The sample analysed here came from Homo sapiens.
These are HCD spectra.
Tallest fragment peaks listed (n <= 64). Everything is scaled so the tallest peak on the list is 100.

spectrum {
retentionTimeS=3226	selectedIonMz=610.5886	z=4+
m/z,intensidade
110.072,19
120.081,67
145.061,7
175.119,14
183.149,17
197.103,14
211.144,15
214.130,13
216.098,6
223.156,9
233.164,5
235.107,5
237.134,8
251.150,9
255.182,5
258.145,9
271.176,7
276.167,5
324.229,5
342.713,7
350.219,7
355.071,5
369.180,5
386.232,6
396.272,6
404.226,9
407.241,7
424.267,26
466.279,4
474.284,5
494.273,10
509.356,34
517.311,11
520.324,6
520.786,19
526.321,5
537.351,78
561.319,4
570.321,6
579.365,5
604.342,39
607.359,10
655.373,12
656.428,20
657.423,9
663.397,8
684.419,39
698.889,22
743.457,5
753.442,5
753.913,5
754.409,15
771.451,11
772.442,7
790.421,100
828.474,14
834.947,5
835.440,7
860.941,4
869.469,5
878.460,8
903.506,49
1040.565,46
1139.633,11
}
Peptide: GRPLLFSGSQSGLVHIWSLQTR
Estimated probability: 99%
Alternatives: none
Elemental formula: C110H175N33O30
Precursor error: +2.9 ppm
Intensity explained: 89%
Cleavages seen: 17 of 21
Protein match: Guanine nucleotide-binding protein subunit beta-like protein 1 (GNB1L, Q9BYB4)
Protein's organism: Homo sapiens
Ions assigned: 110.072: immonium H, 120.081: immonium F, 145.061: internal SG, 175.119: y1, 183.149: internal PL-CO, 197.103: b2-NH3, 211.144: internal PL, 214.130: b2, 216.098: internal SQ, 223.156: internal HI-CO, 235.107: internal FS, 237.134: internal VH, 251.150: internal HI, 258.145: internal SGL, 276.167: y2, 324.229: internal PLL, 342.713: b6²⁺, 350.219: internal LVH, 386.232: b7²⁺, 396.272: a4, 404.226: y3, 407.241: b4-NH3, 424.267: b4, 509.356: a5, 517.311: y4, 520.324: b5-NH3, 520.786: y8²⁺, 537.351: b5, 561.319: y9-H2O²⁺, 570.321: y9²⁺, 604.342: y5, 655.373: y11²⁺, 656.428: a6, 684.419: b6, 698.889: y12²⁺, 743.457: a7, 753.442: b7-H2O, 753.913: y13-H2O²⁺, 754.409: y13-NH3²⁺, 771.451: b7, 790.421: y6, 828.474: b8, 834.947: y15²⁺, 878.460: y16²⁺, 903.506: y7, 1040.565: y8, 1139.633: y9